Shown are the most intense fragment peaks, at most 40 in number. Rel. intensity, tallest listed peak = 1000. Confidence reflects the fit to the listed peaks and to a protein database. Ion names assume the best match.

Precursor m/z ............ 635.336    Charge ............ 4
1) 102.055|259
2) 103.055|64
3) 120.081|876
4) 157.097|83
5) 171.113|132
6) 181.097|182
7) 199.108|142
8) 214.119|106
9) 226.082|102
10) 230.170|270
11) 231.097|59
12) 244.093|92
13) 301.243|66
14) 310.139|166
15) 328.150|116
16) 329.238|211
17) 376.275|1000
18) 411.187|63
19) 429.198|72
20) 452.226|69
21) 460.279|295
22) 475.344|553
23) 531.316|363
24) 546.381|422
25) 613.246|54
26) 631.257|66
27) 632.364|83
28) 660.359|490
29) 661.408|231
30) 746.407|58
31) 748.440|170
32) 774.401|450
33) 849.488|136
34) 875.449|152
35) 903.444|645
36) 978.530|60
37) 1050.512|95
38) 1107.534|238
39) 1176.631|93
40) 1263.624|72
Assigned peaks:
376.275,y(1)
475.344,y(2)
546.381,y(3)
661.408,y(4)
748.440,y(5)
849.488,y(6)
978.530,y(7)
1176.631,y(9)
329.238,b(1)
460.279,b(2)
531.316,b(3)
660.359,b(4)
774.401,b(5)
903.444,b(6)
1050.512,b(7)
1107.534,b(8)
1263.624,b(10)
301.243,a(1)
632.364,a(4)
746.407,a(5)
875.449,a(6)
157.097,int(GV)
171.113,int(AV)
181.097,int(PT-H2O)
199.108,int(PT)
214.119,int(GVG)
226.082,int(EN-H2O)
231.097,int(TE)
244.093,int(EN)
310.139,int(PTE-H2O)
328.150,int(PTE)
429.198,int(PTET)
631.257,int(PTETSD)
102.055,immonium E
120.081,immonium F
230.170,whole tag
Ranked matches:
* [TMT6plex]-VMAENEFGVGVPTETSDAVK[TMT6plex] (99%)
Mods: a TMT 6/10/11-plex tag on the N-terminus and a TMT 6/10/11-plex tag on K20
Calculated monoisotopic mass: 2537.3089 Da
Intensity explained: 97%
Protein: Titin (Ttn, A2ASS6)
Residues: 25978-25997
Organism: Mus musculus
Neutral mass: 2537.315 Da
Residues whose order the peaks leave open: V9-G10, P12-T13

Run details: The origin of the sample is Mus musculus. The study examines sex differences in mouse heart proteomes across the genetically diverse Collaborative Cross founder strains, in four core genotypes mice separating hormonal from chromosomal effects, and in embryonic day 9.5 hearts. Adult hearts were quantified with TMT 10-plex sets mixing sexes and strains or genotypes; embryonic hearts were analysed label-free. Recorded for this sample: material: heart; mixed conditions: sexes and strains or genotypes in one TMT set; fraction: 3. Peptides were generated by digestion with trypsin. Instrument = Q Exactive HF; fragmentation = HCD.